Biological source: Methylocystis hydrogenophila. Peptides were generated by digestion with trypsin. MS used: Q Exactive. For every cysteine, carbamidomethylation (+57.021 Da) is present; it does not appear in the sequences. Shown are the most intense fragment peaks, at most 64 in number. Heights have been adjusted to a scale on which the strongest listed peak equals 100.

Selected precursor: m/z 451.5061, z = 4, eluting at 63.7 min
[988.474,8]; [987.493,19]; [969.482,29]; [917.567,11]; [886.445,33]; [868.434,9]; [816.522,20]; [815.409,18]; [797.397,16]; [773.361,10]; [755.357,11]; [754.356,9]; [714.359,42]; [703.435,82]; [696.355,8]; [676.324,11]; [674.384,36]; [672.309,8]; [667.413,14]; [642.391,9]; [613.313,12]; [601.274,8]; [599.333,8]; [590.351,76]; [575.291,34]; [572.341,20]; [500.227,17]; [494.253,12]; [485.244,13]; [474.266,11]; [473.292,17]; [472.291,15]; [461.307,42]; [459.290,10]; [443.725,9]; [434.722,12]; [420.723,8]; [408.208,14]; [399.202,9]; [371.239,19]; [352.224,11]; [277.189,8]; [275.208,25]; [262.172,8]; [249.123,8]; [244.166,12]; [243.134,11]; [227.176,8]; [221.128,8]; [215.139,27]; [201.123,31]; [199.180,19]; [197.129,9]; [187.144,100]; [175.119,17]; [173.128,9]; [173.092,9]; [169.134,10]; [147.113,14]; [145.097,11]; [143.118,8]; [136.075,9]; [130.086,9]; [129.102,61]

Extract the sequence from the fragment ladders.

The precursor at m/z 451.5061 with charge 4+ has a neutral mass of 1801.995 Da.

Start at 19.018 (water plus a proton) and follow the y series from the C-terminus:
y1 147.113: +128.095 = K
y2 275.208: +128.095 = K
y? 461.307: +186.099 = possibly W, or S + V (order not shown)
y? 590.351: +129.044 = E
y? 703.435: +113.084 = L/I
y? 816.522: +113.087 = L/I
y? 917.567: +101.045 = T
Whole peptide (MH+) minus the last y ion: 885.44 = a gap (residues unknown)

We read the b series from the N-terminus, starting from a proton (1.007):
b2 215.139: +214.132 = possibly L/I + T (order not shown)
b3 371.239: +156.100 = R
b5 599.333: +228.094 = possibly D + L/I, or E + V, or M + P, or N + N (order not shown)
b6 714.359: +115.026 = D
b7 815.409: +101.050 = T
b8 886.445: +71.036 = A
b9 987.493: +101.048 = T

These singly charged ions give only part of the sequence: (214.132 Da)R(228.094 Da)DTATLLE(186.099 Da)KK. L = Leu or Ile.

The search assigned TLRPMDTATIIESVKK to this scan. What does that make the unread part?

214.132 Da is TL, whose residues add up to 214.132.
228.094 Da is PM, whose residues add up to 228.093.
186.099 Da is SV, whose residues add up to 186.100.
Peptide mass: 1801.997 Da (calculated).

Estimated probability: 99%
Fragment annotation:
y1: 147.113
y2: 275.208
y4: 461.307
y5: 590.351
y6: 703.435
y6(2+): 352.224
y7: 816.522
y8: 917.567
y8(2+): 459.290
b2: 215.139
b3: 371.239
b5: 599.333
b6: 714.359
b7: 815.409
b7(2+): 408.208
b8: 886.445
b8(2+): 443.725
b9: 987.493
b9(2+): 494.253
y1-18: 129.102
y1-17: 130.086
y5-18: 572.341
b2-18: 197.129
b6-18: 696.355
b7-18: 797.397
b7-18(2+): 399.202
b8-18: 868.434
b8-18(2+): 434.722
b9-18: 969.482
b9-18(2+): 485.244
a2: 187.144
int. TA-28: 145.097
int. TA: 173.092
int. II-28: 199.180
int. II: 227.176
int. IE: 243.134
int. RPMD: 500.227